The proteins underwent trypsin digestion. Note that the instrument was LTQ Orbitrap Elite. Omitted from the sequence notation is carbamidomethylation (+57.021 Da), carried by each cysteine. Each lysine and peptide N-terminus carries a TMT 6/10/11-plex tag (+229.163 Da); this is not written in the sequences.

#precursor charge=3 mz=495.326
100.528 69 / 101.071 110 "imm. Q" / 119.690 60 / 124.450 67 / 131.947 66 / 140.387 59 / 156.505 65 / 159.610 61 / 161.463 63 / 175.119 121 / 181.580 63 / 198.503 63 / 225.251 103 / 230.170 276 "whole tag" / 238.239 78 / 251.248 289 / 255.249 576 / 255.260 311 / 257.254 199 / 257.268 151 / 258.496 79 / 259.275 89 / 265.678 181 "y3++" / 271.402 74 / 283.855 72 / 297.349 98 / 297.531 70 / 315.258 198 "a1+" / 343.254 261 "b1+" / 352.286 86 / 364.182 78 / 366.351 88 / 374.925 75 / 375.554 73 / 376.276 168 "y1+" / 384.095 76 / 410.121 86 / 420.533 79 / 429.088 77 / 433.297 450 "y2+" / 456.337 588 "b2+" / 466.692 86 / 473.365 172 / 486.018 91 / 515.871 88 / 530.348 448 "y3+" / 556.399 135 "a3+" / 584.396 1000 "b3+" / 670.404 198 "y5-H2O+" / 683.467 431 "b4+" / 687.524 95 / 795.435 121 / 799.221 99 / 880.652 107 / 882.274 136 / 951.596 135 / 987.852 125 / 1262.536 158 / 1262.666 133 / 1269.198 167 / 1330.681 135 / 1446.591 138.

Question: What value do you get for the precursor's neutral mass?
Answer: 1482.956 Da. Working: subtract the proton mass 1.00728 from the m/z, then multiply by 3.

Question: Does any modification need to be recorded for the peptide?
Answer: Modifications to report: none.

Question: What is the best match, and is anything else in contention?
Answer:
  LLQVLGTPGK [99%]

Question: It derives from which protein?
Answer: NHL repeat-containing protein 3 (A0A3Q2FN97), residues 151 to 160.

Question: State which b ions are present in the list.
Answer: b1, b2, b3 and b4.

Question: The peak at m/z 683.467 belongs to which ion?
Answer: The ion b4+ gives the peak at m/z 683.467; it corresponds to the first 4 residues (LLQV), charge 1+.

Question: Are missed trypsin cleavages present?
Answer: Zero.